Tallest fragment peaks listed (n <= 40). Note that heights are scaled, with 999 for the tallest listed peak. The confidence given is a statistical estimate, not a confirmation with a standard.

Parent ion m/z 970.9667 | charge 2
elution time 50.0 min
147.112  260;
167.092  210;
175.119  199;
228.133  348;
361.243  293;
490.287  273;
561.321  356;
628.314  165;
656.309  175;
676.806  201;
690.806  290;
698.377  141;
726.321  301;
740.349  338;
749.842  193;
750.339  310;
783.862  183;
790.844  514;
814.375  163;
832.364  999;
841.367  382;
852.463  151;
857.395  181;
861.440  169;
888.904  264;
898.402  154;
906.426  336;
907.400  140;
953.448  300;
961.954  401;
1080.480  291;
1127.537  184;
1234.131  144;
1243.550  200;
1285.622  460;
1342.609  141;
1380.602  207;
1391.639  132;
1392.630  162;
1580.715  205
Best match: LNFSH(cam)GTHEYHAETIK
Assignment confidence: 0.75
Interpreted peaks: 147.112 [y1]; 228.133 [b2]; 361.243 [y3]; 490.287 [y4]; 561.321 [y5]; 628.314 [a5]; 656.309 [b5]; 690.806 [b11^2]; 698.377 [y6]; 726.321 [b12^2]; 740.349 [y12^2]; 783.862 [y13^2]; 790.844 [b13^2]; 814.375 [b7]; 832.364 [b14-18^2]; 841.367 [b14^2]; 857.395 [y14^2]; 861.440 [y7]; 888.904 [b15-18^2]; 961.954 [precursor-18^2]; 1080.480 [b9]; 1127.537 [y9]; 1243.550 [b10]; 1285.622 [y11]; 1380.602 [b11]

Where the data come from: Derived from Mus musculus. Sample details: genotype: wild type. The protease here was trypsin. Spectra were acquired by HCD fragmentation; the instrument was Q Exactive Plus.